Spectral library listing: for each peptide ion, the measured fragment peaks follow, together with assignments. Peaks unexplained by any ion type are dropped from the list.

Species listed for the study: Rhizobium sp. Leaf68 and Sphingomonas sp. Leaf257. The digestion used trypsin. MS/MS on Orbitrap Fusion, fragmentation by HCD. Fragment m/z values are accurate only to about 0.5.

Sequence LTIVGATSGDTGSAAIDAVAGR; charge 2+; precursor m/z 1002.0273
187.16 11 a2
197.07 16 b2-H2O
215.12 29 b2
232.12 21 y2
303.18 55 y3
310.24 100 b3-H2O
328.09 24 b3
399.27 19 a4
402.26 20 y4
427.31 15 b4
456.32 10 a5
466.33 9 b5-H2O
473.36 39 y5
474.36 9 y5+i
537.31 23 b6-H2O
588.30 43 y6
638.32 12 b7-H2O
701.42 30 y7
772.44 28 y8
829.60 11 y19-H2O^2
838.56 17 y19^2
843.48 22 y9
930.49 16 y10
987.58 34 y11
988.56 12 y11+i
1088.66 19 y12
Estimated confidence: 99%

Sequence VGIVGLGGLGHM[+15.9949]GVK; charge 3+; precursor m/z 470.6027
129.10 10 a2 or y1-H2O
147.07 100 y1
157.08 14 b2
185.16 14 b4^2
228.12 5 y2-H2O
270.17 23 b3
285.16 6 y3-H2O
299.15 6 b7^2
327.23 10 b8^2
341.20 6 a4
407.76 9 y8^2
436.31 37 y9^2
450.26 9 y4
492.86 13 y10^2
521.44 33 y11^2
571.02 23 y12^2
587.37 6 y5
644.31 27 y6
656.08 5 y14^2
814.45 8 y8
871.48 39 y9
872.44 8 y9+i
1041.53 8 y11
Estimated confidence: 99%

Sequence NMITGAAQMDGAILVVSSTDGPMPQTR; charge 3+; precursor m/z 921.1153
175.06 16 y1
218.06 22 a2
246.06 46 b2
276.07 13 y2
359.18 57 b3
460.22 15 b4
484.25 10 y4-NH3
501.32 100 y4
502.28 23 y4+i
571.21 10 b6-NH3
588.33 10 b6
637.98 32 b13^2
694.29 11 b14^2
729.49 47 y6
730.45 14 y6+i
786.42 69 y7
901.46 34 y8
902.55 12 y8+i
918.47 10 b9
1002.47 15 y9
1003.52 11 y9+i
1090.43 13 b11
Estimated confidence: 99%